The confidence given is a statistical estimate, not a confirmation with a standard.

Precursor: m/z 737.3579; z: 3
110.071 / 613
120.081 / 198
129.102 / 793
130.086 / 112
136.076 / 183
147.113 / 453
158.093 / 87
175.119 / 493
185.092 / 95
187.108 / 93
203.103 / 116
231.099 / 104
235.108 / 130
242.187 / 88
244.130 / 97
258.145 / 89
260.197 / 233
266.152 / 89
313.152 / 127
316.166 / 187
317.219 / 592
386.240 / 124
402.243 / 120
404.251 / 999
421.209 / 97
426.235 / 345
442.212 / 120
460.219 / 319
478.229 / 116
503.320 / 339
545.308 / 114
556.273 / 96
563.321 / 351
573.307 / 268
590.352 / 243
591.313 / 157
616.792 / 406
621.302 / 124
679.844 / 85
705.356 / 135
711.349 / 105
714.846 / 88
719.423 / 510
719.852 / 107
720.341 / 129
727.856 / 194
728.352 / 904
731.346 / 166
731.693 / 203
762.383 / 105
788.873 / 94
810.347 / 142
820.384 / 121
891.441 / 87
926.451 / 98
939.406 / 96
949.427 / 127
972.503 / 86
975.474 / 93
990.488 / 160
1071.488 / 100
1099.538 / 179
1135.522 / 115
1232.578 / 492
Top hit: TEELNREVAGHT[-18.0106]EQLQMSR - 35%; else other - 65%
Observed mass: 2209.052 Da
Labelled peaks: 175.119 y1, 762.383 y6, 891.441 y7, 556.273 y9(2+), 990.488 y17(2+), 231.099 b2, 1099.538 b10, 788.873 b14(2+), 158.093 y1-17, 203.103 a2, 731.346 parent-18(3+), 731.693 parent-17(3+), 110.071 imm(H)

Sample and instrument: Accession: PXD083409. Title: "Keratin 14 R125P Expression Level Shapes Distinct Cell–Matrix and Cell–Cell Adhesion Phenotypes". This sample is of Homo sapiens origin. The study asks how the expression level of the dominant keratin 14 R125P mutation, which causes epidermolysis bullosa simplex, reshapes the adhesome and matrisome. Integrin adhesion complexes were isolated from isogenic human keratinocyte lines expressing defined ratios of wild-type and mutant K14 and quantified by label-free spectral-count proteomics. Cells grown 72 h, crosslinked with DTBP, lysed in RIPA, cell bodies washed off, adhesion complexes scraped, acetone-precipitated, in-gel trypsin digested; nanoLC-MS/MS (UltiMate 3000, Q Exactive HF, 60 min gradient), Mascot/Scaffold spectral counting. Sample conditions: material: integrin adhesion complexes from keratinocytes; time: 72 h culture; extract: DTBP-crosslinked integrin adhesion complex isolation, in-gel trypsin digestion. The proteins were cleaved with trypsin. Data were collected on Q Exactive HF.